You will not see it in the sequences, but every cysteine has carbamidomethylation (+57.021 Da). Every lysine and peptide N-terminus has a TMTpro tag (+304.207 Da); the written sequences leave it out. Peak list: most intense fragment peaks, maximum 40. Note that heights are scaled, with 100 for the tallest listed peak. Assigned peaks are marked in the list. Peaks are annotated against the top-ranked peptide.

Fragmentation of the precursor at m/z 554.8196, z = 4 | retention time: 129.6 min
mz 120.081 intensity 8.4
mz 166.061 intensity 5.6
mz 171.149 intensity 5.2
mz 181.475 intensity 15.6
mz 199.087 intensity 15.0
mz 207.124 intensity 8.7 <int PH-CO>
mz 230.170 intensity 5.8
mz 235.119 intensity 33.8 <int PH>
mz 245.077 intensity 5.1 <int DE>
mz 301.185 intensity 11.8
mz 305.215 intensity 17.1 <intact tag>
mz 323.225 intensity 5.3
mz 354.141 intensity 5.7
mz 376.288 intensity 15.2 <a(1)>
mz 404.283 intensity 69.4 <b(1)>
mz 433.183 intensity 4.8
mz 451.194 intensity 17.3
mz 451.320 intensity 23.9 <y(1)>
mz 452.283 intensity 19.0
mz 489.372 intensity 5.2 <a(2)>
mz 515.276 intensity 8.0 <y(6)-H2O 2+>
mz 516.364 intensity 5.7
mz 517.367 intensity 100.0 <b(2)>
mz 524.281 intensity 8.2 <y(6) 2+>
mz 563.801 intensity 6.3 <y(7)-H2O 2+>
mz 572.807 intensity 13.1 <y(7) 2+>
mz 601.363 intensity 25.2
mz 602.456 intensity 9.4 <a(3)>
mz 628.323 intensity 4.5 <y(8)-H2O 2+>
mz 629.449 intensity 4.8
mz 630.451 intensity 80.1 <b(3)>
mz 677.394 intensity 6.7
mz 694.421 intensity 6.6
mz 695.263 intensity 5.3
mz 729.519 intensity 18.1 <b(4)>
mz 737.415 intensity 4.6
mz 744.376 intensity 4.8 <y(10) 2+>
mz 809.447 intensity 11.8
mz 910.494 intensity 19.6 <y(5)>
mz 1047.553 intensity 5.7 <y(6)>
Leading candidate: VLLVVDEPHADW(ox)AK
Posterior probability: 0.70
Other possibilities: nothing close
Measured neutral mass: 2215.249 Da

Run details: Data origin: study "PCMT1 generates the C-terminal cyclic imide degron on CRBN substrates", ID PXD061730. Species listed for the study: Homo sapiens and Mus musculus. The sample: run type: fraction series; material: hippocampus; tmt channels: wild type and Crbn knockout mice (4 each); fraction: 14. Proteolytic enzyme: trypsin. Instrument = Orbitrap Eclipse; fragmentation = HCD.